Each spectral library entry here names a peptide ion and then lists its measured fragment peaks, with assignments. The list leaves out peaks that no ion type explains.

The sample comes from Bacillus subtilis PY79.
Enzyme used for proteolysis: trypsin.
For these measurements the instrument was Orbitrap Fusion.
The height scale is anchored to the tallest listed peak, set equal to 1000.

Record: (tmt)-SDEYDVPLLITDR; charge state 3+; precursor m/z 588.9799
136.08  136 <immonium Y>
169.13  25 <VP-CO internal>
175.12  152 <y1>
183.15  97 <PL-CO internal>
197.13  32 <VP internal>
211.14  92 <PL internal>
215.14  42 <IT internal>
230.17  246 <whole tag>
245.08  28 <DE internal>
324.23  41 <PLL internal>
374.17  28 <y3-NH3>
391.20  33 <y3>
432.23  42 <b2>
504.28  108 <y4>
533.28  40 <a3>
561.27  192 <b3>
617.36  254 <y5>
724.34  55 <b4>
730.45  166 <y6>
821.36  38 <b5-H2O>
827.50  419 <y7>
839.36  1000 <b5>
938.43  127 <b6>
How sure: 0.99